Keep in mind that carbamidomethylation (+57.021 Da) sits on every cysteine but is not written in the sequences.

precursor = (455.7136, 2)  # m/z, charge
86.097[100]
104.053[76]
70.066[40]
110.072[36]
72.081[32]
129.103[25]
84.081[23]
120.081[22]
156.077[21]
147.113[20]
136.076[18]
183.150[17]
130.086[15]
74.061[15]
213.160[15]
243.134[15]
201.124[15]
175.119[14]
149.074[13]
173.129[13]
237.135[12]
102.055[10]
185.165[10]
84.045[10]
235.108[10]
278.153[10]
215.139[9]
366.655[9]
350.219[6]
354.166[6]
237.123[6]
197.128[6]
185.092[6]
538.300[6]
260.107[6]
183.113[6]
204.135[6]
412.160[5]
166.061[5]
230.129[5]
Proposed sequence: MQLEMMK (0.85)
Modified residues: none; Monoisotopic mass: 909.4122 Da; Matched intensity: 43%; Backbone bonds with an ion: 3 of 6
What each peak is:
ion	m/z
imm(E-H2O)	84.045
imm(K-NH3)	84.081
imm(L/I)	86.097
imm(E)	102.055
imm(M)	104.053
y1-H2O+	129.103
y1-NH3+	130.086
y1+	147.113
b2+	260.107
y2+	278.153

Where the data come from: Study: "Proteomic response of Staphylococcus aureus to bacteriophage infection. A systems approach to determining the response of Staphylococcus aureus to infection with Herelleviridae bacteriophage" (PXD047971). The analysed material came from Staphylococcus aureus. The sample: strain: SA191REV (sequence type 239); material: cells; medium: LB. Protease for the digest: trypsin. The instrument used was Q Exactive HF.